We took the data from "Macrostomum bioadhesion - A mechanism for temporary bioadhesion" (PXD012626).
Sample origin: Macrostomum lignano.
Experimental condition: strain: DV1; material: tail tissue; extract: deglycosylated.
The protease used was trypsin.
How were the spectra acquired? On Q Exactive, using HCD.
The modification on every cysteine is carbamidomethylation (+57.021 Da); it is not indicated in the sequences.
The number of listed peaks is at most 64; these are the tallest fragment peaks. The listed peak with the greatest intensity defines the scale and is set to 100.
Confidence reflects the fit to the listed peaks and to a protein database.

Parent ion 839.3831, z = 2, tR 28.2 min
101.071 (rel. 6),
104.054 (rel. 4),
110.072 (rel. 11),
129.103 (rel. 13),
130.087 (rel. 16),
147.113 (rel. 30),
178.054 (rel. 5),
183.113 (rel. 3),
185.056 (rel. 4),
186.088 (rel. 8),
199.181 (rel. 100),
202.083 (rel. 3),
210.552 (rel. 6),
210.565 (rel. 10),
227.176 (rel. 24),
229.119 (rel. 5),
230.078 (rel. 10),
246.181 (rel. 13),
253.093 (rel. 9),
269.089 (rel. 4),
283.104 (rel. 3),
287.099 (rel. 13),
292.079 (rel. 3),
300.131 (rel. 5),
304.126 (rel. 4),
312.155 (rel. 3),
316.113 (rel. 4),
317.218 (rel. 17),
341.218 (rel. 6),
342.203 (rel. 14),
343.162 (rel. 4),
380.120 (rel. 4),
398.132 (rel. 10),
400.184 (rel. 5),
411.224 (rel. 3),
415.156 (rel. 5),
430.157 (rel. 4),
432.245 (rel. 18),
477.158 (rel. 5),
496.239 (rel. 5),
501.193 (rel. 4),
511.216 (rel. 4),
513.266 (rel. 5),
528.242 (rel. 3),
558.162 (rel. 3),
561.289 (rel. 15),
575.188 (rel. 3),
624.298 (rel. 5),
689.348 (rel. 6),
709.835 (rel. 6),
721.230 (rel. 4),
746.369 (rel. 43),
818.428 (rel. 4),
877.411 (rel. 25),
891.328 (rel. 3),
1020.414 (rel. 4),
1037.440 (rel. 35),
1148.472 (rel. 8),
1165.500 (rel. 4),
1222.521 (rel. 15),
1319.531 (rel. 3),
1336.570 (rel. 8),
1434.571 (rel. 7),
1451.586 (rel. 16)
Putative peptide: LIDNGQCMGQEDAVK, 0.99
Molecular formula: C67H112N20O26S2; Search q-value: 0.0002; Neutral mass: 1676.752 Da
Peaks accounted for:
147.113 y(1) +K
246.181 y(2) +V
317.218 y(3) +A
432.245 y(4) +D
561.289 y(5) +E
689.348 y(6) +Q
746.369 y(7) +G
877.411 y(8) +M
1037.440 y(9) +C
1165.500 y(10) +Q
1222.521 y(11) +G
1336.570 y(12) +N
1451.586 y(13) +D
227.176 b(2) +LI
342.203 b(3) +D
513.266 b(5) +NG
129.103 y(1)-H2O
130.087 y(1)-NH3
1020.414 y(9)-NH3
1148.472 y(10)-NH3
1319.531 y(12)-NH3
1434.571 y(13)-NH3
496.239 b(5)-NH3
624.298 b(6)-NH3
199.181 a(2)
186.088 GQ internal
202.083 DN-CO internal
229.119 ID internal
230.078 DN internal
287.099 DNG internal
292.079 CM internal
300.131 NGQ internal
316.113 EDA internal
343.162 IDN internal
400.184 IDNG internal
415.156 DNGQ internal
430.157 GQED internal
477.158 GQCM internal
101.071 imm(Q)
104.054 imm(M)